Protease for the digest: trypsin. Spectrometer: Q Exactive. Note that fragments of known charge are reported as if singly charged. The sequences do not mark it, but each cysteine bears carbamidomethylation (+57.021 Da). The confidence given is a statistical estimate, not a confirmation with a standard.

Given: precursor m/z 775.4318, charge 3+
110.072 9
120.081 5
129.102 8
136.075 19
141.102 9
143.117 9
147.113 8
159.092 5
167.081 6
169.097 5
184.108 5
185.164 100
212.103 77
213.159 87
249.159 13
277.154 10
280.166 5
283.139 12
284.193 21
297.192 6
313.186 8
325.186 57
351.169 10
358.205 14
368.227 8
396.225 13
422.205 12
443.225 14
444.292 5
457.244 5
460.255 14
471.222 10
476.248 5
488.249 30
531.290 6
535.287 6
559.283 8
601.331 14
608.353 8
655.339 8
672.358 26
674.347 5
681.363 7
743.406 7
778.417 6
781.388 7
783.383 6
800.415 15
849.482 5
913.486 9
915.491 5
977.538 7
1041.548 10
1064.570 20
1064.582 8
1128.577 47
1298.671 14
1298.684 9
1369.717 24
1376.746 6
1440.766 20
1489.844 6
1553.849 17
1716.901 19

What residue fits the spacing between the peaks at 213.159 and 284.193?
The match is alanine (A): gap 71.034, residue mass 71.037.

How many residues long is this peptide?
Residue count: 23.

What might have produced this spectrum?
- IVAPNLYIAAGISGAIQHLAGM[+15.9949]K (99%)

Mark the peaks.
110.072: H immonium, 129.102: y1-H2O, 136.075: Y immonium, 141.102: internal AP-CO, 147.113: y1, 169.097: internal AP, 184.108: internal PN-CO, 185.164: a2, 212.103: internal PN, 213.159: b2, 249.159: internal LY-CO, 277.154: internal LY, 283.139: internal APN, 284.193: b3, 313.186: internal AIQ, 325.186: internal PNL, 351.169: y3, 358.205: y4-CH4SO, 396.225: internal APNL, 422.205: y4, 457.244: y8^2+, 488.249: internal PNLY, 535.287: y5, 601.331: internal PNLYI, 608.353: y6-CH4SO, 672.358: y6, 783.383: y7-NH3, 800.415: y7, 913.486: y8, 915.491: y18^2+, 1041.548: y10, 1064.582: y11-CH4SO, 1128.577: y11, 1298.684: y13, 1369.717: y14, 1440.766: y15, 1489.844: y16-CH4SO, 1553.849: y16, 1716.901: y17

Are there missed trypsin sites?
No site was missed.

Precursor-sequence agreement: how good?
Error +0.6 ppm vs. calculated m/z 775.4314.

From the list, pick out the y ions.
y1, y3, y4, y5, y6, y7, y8, y10, y11, y13, y14, y15, y16, y17 and y18.

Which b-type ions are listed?
b2 and b3.